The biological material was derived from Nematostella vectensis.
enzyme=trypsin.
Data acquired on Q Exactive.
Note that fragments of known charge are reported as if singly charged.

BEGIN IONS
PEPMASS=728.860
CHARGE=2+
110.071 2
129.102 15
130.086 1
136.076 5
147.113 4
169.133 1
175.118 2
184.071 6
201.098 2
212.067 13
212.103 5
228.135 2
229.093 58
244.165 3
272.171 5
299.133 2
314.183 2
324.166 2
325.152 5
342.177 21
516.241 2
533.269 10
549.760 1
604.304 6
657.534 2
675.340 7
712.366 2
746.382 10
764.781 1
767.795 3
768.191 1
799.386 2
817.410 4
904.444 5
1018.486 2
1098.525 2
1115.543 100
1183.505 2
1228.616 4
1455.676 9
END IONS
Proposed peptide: NNIPNSAAAAPSSSR
Conf.: 0.99
Close rivals: none close
Molecular formula: C58H97N21O23
Monoisotopic mass: 1455.7066 Da
Matched intensity: 80%
Backbone bonds with an ion: 10 of 14
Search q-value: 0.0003
Taxon: Nematostella vectensis
Precursor neutral mass: 1455.705 Da
Peak labels: 175.118 = y1 | 201.098 = a2 | 212.067 = b2-NH3 | 212.103 = int PN | 228.135 = int NI | 229.093 = b2 | 299.133 = int PNS | 314.183 = a3 | 324.166 = b3-H2O | 325.152 = b3-NH3 | 342.177 = b3 | 516.241 = y5-NH3 | 533.269 = y5 | 549.760 = y12-NH3²⁺ | 604.304 = y6 | 675.340 = y7 | 746.382 = y8 | 817.410 = y9 | 904.444 = y10 | 1018.486 = y11 | 1098.525 = y12-NH3 | 1115.543 = y12 | 1228.616 = y13